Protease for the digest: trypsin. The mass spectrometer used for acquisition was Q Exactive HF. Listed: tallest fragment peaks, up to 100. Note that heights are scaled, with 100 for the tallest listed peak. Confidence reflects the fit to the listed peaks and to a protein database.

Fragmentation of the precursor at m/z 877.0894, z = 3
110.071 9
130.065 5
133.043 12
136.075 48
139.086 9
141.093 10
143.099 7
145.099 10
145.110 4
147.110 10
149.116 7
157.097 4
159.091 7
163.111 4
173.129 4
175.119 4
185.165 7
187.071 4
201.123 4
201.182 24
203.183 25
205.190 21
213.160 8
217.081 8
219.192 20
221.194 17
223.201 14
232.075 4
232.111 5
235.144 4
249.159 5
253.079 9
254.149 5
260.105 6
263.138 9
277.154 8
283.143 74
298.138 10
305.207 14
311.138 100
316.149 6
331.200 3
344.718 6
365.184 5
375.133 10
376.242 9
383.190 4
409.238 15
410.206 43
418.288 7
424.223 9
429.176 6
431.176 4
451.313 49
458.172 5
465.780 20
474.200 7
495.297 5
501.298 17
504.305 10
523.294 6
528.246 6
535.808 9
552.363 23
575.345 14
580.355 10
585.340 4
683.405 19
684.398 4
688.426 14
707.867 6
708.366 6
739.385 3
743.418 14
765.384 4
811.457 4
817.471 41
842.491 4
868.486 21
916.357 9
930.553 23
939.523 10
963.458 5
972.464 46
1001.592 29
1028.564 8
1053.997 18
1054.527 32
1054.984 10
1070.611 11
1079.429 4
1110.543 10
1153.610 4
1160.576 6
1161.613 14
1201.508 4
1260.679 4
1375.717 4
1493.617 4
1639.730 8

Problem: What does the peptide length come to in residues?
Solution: A total of 18 residues.

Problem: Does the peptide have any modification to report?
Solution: Modified: yes (an iTRAQ 8-plex tag on K18).

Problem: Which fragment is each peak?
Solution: y_1+ at 451.31, y_2+ at 580.36, y_3+ at 743.42, y_4+ at 842.49, y_5+ at 1028.56, y_8++ at 707.87, y_9++ at 765.38, y_13++ at 972.46, y_14++ at 1054.00, y_15++ at 1110.54, b_2+ at 311.14, b_3+ at 410.21, b_4+ at 523.29, y_13-H2O++ at 963.46, a_2+ at 283.14, a_4+ at 495.30, Imm-Y at 136.08, Imm-W at 159.09, y_8++ isotope at 708.37

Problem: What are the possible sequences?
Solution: {"FYVLYPTSEDRDDWVYEK(+304.21)": "99%"}